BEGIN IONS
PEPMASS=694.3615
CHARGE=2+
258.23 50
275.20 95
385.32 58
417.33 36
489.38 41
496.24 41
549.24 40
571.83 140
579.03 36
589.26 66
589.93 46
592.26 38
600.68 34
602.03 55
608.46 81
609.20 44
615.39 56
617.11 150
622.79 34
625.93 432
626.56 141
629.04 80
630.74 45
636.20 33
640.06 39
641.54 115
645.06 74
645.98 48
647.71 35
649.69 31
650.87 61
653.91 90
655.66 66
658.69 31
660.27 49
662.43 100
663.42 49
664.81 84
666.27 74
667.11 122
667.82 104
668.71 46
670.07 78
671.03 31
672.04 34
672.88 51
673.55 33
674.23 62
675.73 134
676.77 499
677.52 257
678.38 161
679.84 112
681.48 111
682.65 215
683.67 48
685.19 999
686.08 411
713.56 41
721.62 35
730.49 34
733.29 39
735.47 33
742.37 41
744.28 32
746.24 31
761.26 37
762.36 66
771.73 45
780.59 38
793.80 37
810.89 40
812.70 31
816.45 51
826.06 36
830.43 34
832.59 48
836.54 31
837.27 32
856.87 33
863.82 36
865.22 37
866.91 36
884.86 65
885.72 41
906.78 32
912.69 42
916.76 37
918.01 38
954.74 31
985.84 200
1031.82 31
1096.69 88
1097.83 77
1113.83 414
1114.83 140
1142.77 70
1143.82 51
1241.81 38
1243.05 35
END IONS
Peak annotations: 608.46 [y5] | 721.62 [y6 +I] | 985.84 [y8 +TY] | 1113.83 [y9 +Q] | 625.93 [y10(2+) +H] | 275.20 [b2 +HH] | 780.59 [b6] | 1142.77 [b9 +TNF] | 571.83 [b9(2+)] | 1241.81 [b10 +V] | 1096.69 [y9-17] | 617.11 [y10-18(2+)] | 385.32 [b3-18] | 685.19 [p-18(2+)] | 1097.83 [y9-17 iso1] | 1114.83 [y9 iso1] | 1143.82 [b9 iso1]
ID: HHQTYITNFVK
Certainty: 99%
Monoisotopic mass: 1386.7044 Da
Precursor mass error: +2.9 ppm
Matched intensity: 36%
Cleavages seen: 7 of 10
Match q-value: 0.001
Protein match: Superoxide dismutase (SELMODRAFT_231474, D8RG13)
Precursor neutral mass: 1386.708 Da
Order not shown by the fragments: T4-Y5, T7-F9

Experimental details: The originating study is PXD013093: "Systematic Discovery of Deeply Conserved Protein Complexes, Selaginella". The origin of the sample is Selaginella moellendorffii. Experimental condition: run type: fraction series; material: green tissue; extract: native protein extract, size exclusion chromatography; fraction: SEC fraction 23. Digestion of the proteins employed trypsin. Instrument = Orbitrap Fusion Lumos. The fragment scans are low resolution (about ±0.5 m/z).